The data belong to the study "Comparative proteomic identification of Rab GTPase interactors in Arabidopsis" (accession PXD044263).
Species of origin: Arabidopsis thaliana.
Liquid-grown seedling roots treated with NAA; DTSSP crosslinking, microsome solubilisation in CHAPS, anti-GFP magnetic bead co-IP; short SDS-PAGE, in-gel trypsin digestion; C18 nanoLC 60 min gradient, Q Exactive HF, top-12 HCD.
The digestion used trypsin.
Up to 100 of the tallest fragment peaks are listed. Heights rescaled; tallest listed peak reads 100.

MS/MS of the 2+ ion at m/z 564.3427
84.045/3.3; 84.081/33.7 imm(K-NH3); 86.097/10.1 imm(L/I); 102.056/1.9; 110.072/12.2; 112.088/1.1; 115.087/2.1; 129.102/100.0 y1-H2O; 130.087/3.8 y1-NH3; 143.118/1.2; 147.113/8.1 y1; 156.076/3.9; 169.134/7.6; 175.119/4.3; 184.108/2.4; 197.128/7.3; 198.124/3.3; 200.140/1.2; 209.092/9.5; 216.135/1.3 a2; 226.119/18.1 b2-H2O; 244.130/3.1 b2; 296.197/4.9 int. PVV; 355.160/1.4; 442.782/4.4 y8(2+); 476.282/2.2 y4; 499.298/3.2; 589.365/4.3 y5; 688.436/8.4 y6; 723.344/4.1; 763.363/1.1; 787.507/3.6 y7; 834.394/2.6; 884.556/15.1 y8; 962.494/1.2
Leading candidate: DKPVVLNSKK
Match confidence: 0.99
Mods: none
Bonds covered: 6 of 9
Measured neutral mass: 1126.671 Da